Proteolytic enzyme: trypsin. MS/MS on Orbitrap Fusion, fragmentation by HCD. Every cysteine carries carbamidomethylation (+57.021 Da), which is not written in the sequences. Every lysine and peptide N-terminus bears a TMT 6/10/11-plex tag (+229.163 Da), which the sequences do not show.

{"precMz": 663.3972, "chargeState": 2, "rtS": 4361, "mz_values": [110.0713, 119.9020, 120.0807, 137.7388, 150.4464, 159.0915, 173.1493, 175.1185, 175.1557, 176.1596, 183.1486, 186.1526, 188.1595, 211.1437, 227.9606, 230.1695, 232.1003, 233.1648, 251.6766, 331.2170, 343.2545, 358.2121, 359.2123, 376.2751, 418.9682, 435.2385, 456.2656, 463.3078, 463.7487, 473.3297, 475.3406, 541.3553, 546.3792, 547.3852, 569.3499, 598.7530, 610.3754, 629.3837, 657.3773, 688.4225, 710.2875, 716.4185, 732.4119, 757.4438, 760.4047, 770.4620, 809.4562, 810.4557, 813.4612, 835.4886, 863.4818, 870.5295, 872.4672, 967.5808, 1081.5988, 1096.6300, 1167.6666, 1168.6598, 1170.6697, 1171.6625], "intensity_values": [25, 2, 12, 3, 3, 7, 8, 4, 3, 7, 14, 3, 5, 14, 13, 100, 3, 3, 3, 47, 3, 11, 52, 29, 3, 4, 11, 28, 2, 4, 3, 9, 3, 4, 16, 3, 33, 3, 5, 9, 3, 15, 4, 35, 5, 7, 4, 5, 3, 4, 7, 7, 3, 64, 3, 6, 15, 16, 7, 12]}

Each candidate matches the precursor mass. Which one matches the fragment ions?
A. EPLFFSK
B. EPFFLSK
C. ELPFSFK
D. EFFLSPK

A, i.e. EPLFFSK. Matching the b and y ions to the spectrum gives 11 for A, 7 for B, 7 for C and 4 for D.

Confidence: confident, 99%
Fragment annotation:
120.0807	immonium F
183.1486	internal PL-CO
211.1437	internal PL
230.1695	cleaved tag
331.2170	a1
358.2121	internal PLF
359.2123	b1
376.2751	y1
456.2656	b2
463.3078	y2
541.3553	a3
569.3499	b3
610.3754	y3
688.4225	a4
716.4185	b4
757.4438	y4
835.4886	a5
863.4818	b5
870.5295	y5
967.5808	y6